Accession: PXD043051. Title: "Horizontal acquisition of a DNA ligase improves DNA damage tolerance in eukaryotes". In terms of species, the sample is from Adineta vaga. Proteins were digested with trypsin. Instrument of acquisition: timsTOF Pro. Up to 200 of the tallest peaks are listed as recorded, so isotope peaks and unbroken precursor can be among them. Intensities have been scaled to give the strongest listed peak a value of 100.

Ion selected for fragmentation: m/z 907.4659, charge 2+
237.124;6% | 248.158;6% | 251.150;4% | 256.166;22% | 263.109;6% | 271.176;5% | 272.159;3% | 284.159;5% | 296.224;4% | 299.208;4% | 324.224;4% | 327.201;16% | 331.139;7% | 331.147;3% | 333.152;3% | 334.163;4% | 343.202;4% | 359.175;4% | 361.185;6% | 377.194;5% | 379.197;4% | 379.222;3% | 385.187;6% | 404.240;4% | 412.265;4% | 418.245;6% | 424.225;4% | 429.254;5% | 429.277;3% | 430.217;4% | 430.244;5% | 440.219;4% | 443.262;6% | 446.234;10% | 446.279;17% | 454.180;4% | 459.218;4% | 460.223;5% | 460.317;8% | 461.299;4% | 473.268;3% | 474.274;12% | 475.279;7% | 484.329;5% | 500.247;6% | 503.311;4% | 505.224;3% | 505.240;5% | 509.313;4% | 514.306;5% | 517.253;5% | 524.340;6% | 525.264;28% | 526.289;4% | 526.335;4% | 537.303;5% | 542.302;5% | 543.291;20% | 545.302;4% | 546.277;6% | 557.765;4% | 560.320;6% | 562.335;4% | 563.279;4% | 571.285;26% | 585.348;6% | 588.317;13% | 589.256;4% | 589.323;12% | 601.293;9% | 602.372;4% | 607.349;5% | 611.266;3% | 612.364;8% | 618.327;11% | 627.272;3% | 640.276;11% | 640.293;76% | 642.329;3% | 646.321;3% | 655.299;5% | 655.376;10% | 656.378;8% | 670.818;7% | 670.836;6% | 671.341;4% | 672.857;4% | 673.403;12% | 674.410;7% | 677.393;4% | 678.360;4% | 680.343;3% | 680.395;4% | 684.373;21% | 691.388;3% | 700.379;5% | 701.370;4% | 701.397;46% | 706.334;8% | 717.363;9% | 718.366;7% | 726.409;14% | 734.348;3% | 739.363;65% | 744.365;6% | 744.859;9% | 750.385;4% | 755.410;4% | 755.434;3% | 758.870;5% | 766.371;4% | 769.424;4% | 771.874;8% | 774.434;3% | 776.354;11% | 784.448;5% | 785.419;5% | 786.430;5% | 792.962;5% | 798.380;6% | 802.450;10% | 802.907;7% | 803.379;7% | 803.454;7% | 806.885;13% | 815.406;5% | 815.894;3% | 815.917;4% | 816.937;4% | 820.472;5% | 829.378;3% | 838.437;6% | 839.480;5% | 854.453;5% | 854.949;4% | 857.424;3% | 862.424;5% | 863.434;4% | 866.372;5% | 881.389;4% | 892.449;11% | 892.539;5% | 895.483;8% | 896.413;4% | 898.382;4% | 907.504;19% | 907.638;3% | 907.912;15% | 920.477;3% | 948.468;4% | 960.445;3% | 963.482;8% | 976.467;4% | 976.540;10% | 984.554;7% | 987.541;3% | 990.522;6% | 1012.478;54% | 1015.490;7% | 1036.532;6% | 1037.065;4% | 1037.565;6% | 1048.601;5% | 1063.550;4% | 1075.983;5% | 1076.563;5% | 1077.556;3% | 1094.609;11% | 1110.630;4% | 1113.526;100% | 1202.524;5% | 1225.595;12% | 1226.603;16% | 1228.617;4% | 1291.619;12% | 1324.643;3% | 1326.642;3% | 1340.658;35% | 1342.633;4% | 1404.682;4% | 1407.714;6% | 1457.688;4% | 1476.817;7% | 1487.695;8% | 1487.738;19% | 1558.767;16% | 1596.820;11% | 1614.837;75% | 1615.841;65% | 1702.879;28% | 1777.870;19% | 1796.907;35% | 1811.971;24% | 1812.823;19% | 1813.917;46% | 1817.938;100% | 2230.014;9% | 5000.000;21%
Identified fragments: y2 +TK = 248.158, y4 +NY = 525.264, y5 +D = 640.293, y6 +V = 739.363, y8 +C(cam)L = 1012.478, y9 +T = 1113.526, y10 +L = 1226.603, y11 +N = 1340.658, y11 2+ = 670.836, y12 +F = 1487.738, y12 2+ = 744.365, y13 +A = 1558.767, y14 2+ +A = 815.406, b3 +ALA = 256.166, b4 +A = 327.201, b5 +F = 474.274, b6 +N = 588.317, b7 +L = 701.397, b8 +T = 802.450, y14-NH3 2+ = 806.885, b6-NH3 = 571.285, b7-NH3 = 684.373, b8-H2O = 784.448, b8-NH3 = 785.419, a4 = 299.208, a5 = 446.279, a6 = 560.320, a7 = 673.403, parent = 1813.917, b5 isotope = 475.279, y11 2+ isotope = 671.341, a7 isotope = 674.410, b8 isotope = 803.454
Assignment: ALAAFNLTC(cam)LVDNYTK (high, 99%)
Chemical formula: C81H128N20O25S | Mass error: +5.1 ppm | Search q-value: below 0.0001 | Observed mass: 1812.917 Da | Order taken from the database: A1-L2, C9-L10, N13-Y14, T15-K16